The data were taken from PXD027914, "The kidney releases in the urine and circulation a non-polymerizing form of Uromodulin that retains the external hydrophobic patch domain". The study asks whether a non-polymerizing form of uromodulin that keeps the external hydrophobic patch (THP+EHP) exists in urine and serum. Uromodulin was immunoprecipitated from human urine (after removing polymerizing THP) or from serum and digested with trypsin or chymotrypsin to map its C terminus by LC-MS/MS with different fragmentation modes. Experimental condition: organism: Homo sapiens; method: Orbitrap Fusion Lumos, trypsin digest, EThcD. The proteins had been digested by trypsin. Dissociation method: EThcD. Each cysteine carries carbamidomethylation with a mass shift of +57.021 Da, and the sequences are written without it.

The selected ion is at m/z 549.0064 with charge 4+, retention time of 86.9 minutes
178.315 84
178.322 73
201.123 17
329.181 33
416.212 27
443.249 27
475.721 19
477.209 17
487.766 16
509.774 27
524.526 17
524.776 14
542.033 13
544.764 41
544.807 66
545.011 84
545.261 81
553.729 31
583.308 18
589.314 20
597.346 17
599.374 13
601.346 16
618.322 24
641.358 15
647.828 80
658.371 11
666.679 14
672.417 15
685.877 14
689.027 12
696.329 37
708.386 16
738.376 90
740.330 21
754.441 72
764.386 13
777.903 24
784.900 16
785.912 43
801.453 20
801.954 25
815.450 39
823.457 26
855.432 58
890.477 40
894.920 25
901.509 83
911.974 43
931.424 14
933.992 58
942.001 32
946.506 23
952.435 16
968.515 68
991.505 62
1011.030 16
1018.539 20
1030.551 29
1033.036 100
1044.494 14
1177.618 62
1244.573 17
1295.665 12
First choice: CIDSVGIGFMFAQSHHGAMK, fairly confident, 90%
PTMs: only the fixed ones
Formula: C95H145N27O27S3
Calculated monoisotopic mass: 2191.9965 Da
Bonds covered: 5 of 19
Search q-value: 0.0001
Observed mass: 2191.996 Da
Stretches of unproven order: C1-I2, S4-F9, M10-F11, A12-G17, A18-K20
Labelled peaks:
475.72 z9 2+
894.92 z17 2+
931.42 c17 2+
952.44 z18 2+
1244.57 y11